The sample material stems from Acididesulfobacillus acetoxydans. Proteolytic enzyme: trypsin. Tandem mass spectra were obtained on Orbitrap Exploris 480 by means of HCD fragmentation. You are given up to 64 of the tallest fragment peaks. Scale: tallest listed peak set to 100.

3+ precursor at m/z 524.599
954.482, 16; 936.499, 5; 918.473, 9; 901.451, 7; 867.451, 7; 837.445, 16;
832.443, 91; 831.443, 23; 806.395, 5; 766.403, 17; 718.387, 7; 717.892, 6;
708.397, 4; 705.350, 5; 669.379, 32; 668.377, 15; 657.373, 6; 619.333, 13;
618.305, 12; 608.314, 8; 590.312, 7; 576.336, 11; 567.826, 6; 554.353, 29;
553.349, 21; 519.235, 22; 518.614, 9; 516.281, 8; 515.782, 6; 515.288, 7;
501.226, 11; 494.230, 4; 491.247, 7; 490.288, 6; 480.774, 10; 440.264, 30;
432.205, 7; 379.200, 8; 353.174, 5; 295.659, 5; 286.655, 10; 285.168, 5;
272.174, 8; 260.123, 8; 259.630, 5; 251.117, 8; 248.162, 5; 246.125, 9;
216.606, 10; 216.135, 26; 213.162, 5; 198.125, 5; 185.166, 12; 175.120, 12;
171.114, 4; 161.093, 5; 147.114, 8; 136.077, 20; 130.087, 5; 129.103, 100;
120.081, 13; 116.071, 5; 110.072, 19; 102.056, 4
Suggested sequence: RQM(ox)SVSTFEEITK (very high, 99%)
Modified residues: oxidation on M3; Calculated mass: 1570.7661 Da; Share of listed intensity explained: 36%; Protein match: Large ribosomal subunit protein uL2 (rplB, A0A8S0WLR4); Residues: 14-26; Taxon: Acididesulfobacillus acetoxydans; Measured neutral mass: 1570.775 Da; Residues whose order the peaks leave open: R1-Q2, E10-I11
Ions assigned:
954.482, 16 y8; 936.499, 5 ?; 918.473, 9 ?; 901.451, 7 ?; 867.451, 7 y7; 837.445, 16 ?;
832.443, 91 ?; 831.443, 23 ?; 806.395, 5 b7; 766.403, 17 y6; 718.387, 7 ?; 717.892, 6 ?;
708.397, 4 ?; 705.350, 5 ?; 669.379, 32 ?; 668.377, 15 ?; 657.373, 6 ?; 619.333, 13 y5;
618.305, 12 b5; 608.314, 8 ?; 590.312, 7 a5; 576.336, 11 ?; 567.826, 6 ?; 554.353, 29 ?;
553.349, 21 ?; 519.235, 22 b4; 518.614, 9 ?; 516.281, 8 ?; 515.782, 6 ?; 515.288, 7 ?;
501.226, 11 b4-H2O; 494.230, 4 ?; 491.247, 7 ?; 490.288, 6 y4; 480.774, 10 ?; 440.264, 30 ?;
432.205, 7 b3; 379.200, 8 ?; 353.174, 5 b6 2+; 295.659, 5 ?; 286.655, 10 ?; 285.168, 5 b2;
272.174, 8 ?; 260.123, 8 b4 2+; 259.630, 5 ?; 251.117, 8 b4-H2O 2+; 248.162, 5 y2; 246.125, 9 ?;
216.606, 10 b3 2+; 216.135, 26 ?; 213.162, 5 ?; 198.125, 5 ?; 185.166, 12 ?; 175.120, 12 ?;
171.114, 4 ?; 161.093, 5 ?; 147.114, 8 y1; 136.077, 20 ?; 130.087, 5 y1-NH3; 129.103, 100 y1-H2O;
120.081, 13 F immonium; 116.071, 5 y2-NH3 2+; 110.072, 19 ?; 102.056, 4 E immonium